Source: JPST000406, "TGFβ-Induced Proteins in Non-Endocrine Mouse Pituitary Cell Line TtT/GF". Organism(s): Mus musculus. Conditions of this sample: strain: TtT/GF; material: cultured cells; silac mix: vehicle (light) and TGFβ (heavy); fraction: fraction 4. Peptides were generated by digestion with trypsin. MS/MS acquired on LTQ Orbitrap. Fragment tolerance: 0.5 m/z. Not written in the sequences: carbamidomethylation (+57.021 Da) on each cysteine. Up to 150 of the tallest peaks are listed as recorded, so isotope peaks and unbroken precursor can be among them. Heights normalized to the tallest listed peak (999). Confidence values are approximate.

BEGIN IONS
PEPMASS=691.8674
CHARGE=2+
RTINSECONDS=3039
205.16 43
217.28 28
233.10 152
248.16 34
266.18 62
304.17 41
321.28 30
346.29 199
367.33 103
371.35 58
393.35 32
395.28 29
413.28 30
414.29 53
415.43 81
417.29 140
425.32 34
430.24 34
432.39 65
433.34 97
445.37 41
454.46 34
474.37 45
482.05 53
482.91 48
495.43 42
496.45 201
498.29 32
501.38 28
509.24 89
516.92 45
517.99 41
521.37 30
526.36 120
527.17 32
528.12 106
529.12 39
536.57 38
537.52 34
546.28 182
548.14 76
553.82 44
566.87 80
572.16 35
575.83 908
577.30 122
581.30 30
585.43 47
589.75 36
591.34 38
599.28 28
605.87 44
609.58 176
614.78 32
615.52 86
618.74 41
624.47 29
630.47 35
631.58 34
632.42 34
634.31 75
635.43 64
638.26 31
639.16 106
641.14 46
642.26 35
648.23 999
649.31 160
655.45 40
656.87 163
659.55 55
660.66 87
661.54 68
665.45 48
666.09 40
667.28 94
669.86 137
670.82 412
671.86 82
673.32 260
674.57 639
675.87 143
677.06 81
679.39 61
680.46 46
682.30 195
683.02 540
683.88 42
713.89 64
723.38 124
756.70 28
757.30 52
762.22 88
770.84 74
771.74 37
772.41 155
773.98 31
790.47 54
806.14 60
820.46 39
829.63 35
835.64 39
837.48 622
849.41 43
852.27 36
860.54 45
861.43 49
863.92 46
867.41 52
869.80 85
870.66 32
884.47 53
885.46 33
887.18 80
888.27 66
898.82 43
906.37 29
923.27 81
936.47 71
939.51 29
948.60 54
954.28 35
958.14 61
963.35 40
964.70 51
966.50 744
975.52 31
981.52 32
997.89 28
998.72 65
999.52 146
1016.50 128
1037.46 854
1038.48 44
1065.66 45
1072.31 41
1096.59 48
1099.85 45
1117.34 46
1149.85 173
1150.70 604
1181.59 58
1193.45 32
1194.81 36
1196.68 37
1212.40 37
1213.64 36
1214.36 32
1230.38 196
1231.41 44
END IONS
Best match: TMLAENNLETLK(+6)
P(correct): 99%
Alternatives: none
Modified residues: a heavy SILAC label on K12
Formula: C52[13C]6H101N15O21S
Calculated monoisotopic mass: 1381.7218 Da
Precursor error: -1.2 ppm
Intensity explained: 40%
Backbone bonds with an ion: 9 of 11
Source protein: Caspase-8 (Casp8, O89110)
Residues: 150-161
Order not shown by the fragments: T1-M2, L11-K12
Fragment matches: 205.16: a2, 233.10: b2, 266.18: y2, 346.29: b3, 367.33: y3, 417.29: b4, 496.45: y4, 528.12: b5-H2O, 529.12: b5-H2O iso1, 546.28: b5, 575.83: y10^2, 609.58: y5, 683.02: precursor-H2O^2, 723.38: y6, 757.30: b7-NH3, 837.48: y7, 966.50: y8, 999.52: b9-NH3, 1016.50: b9, 1037.46: y9, 1038.48: y9 iso1, 1150.70: y10